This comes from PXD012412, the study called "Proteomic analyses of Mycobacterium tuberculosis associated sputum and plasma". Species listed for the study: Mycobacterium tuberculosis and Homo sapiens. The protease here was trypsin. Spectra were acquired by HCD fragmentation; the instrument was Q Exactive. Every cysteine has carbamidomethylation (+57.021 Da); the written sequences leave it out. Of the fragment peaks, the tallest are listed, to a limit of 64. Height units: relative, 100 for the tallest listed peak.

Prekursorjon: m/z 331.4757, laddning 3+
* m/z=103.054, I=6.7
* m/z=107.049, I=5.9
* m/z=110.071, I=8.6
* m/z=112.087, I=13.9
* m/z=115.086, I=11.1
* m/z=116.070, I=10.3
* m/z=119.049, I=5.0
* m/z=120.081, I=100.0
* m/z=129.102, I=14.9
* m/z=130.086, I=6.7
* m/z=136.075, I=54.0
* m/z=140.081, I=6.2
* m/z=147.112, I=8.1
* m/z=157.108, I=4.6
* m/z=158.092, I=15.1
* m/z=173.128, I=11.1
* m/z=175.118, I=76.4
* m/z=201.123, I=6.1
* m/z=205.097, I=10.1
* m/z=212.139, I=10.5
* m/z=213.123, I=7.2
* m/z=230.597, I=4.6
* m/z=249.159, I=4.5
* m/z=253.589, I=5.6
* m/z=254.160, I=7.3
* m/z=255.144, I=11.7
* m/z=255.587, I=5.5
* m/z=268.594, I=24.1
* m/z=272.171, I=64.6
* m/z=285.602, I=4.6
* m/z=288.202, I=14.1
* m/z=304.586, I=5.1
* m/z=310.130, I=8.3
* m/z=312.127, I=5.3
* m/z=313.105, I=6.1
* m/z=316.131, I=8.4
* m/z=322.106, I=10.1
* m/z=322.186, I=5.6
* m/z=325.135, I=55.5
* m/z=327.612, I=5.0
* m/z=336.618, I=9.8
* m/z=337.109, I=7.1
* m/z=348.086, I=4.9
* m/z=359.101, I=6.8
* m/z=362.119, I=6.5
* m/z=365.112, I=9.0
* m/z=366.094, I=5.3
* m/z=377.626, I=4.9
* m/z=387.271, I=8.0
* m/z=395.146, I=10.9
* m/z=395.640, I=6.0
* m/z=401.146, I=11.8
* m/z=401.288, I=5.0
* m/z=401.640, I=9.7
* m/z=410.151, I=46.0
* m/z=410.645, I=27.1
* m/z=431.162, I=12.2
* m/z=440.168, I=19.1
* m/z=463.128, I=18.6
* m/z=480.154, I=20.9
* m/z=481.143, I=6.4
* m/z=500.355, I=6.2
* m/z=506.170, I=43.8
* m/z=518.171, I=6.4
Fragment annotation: 120.081 imm. F, 175.118 y1+, 272.171 y2+, 136.075 imm. Y, 440.168 y7++, 158.092 y1-NH3+, 112.087 imm. R-NH3, 431.162 y7-H2O++, 255.144 y2-NH3+, 254.160 y2-H2O+, 157.108 y1-H2O+, 285.602 y4-H2O++
Shortlist:
#1 IFGSYDPR, carrying a calcium ion in place of two protons (+37.947 Da) at an undetermined site (prob. 30%)
Neutral mass: 991.405 Da